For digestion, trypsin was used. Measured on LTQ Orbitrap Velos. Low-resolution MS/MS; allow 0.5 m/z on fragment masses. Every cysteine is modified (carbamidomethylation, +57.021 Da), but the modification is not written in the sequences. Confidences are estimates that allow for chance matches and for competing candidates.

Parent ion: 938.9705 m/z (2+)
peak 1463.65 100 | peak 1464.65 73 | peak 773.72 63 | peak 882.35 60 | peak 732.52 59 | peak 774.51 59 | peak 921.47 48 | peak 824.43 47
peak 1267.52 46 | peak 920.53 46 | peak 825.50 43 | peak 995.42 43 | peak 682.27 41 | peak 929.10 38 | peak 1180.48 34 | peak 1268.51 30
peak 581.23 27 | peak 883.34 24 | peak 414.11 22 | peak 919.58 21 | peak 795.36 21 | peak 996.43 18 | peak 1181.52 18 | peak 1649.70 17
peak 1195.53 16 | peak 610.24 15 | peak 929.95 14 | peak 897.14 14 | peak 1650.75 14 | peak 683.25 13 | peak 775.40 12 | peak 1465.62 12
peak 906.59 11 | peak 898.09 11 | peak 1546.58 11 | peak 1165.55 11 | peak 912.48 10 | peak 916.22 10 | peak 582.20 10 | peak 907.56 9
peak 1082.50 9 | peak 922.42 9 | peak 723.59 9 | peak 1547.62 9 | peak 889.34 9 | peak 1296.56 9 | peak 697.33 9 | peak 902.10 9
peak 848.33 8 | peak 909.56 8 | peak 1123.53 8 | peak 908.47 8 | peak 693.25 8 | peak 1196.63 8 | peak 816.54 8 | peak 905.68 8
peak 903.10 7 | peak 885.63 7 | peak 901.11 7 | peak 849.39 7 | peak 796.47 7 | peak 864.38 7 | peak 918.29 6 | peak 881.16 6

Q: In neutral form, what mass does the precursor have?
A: That works out to 1875.926 Da: (m/z − 1.00728) × 2.

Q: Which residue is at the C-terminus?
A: R (arginine).

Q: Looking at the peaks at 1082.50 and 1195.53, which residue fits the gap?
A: gap=113.03; residue=leucine or isoleucine (L/I); residue mass=113.08

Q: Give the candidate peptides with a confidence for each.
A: VQGEPVSGQLSLTGSFDR, very strong, 99%

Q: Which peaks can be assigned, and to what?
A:
* 1463.65 = y14
* 1464.65 = y14 M+1
* 882.35 = y8 or b9
* 732.52 = y14^2+
* 1267.52 = y12
* 995.42 = y9
* 682.27 = y6
* 1180.48 = y11
* 1268.51 = y12 M+1
* 581.23 = y5
* 414.11 = b4
* 795.36 = y7
* 996.43 = y9 M+1
* 1181.52 = y11 M+1
* 1649.70 = y16
* 1195.53 = b12
* 610.24 = b6
* 1650.75 = y16 M+1
* 683.25 = y6 M+1
* 1082.50 = b11
* 889.34 = y17^2+
* 1296.56 = b13
* 697.33 = b7
* 1123.53 = y10
* 1196.63 = b12 M+1
* 816.54 = y16-H2O^2+
* 796.47 = y7 M+1